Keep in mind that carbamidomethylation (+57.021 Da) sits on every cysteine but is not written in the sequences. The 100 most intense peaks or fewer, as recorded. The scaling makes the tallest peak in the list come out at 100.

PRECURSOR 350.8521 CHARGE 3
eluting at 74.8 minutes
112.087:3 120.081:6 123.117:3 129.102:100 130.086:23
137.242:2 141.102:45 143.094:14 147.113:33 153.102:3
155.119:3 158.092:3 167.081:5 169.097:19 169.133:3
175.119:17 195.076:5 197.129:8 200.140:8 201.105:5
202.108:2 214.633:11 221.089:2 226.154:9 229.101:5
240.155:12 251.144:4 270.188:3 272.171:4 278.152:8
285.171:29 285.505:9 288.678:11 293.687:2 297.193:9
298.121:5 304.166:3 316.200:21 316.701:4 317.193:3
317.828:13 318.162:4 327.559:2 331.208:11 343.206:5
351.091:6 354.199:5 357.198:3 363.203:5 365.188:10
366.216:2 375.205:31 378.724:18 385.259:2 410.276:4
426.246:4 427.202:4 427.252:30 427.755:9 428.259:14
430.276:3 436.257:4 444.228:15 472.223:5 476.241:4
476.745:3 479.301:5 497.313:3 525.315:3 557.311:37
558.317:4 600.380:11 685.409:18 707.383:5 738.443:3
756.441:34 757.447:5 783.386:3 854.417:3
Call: VPAKLS[+79.9663]PMK
Probability correct: 99%
Backbone bonds with an ion: 6 of 8; Protein's organism: Homo sapiens; Neutral mass: 1049.534 Da; Order taken from the database: K4-S6
Identified fragments: y1-H2O at 129.102; y1-NH3 at 130.086; y1 at 147.113; a2 at 169.133; b2 at 197.129; y2 at 278.152; internal PAK at 297.193; y8 3+ at 317.828; y8 3+ 13C at 318.162; y6-H3PO4 2+ at 343.206; y3-H2O at 357.198; y3 at 375.205; y7-H3PO4 2+ at 378.724; internal PAKL at 410.276; y8-H3PO4 2+ at 427.252; y8-H3PO4 2+ 13C at 427.755; y4-H3PO4 at 444.228; y8 2+ at 476.241; y8 2+ 13C at 476.745; y5-H3PO4 at 557.311; y5-H3PO4 13C at 558.317; y6-H3PO4 at 685.409; y7-H3PO4 at 756.441; y7-H3PO4 13C at 757.447; y6 at 783.386; y7 at 854.417

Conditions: The sample analysed here came from Homo sapiens. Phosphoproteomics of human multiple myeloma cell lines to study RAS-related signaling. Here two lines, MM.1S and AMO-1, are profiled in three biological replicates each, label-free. Experimental condition: health: multiple myeloma; strain: AMO-1; extract: phosphopeptide enrichment (Fe3+-IMAC). Cleaved with trypsin. Instrument: Q Exactive Plus; fragmentation: HCD.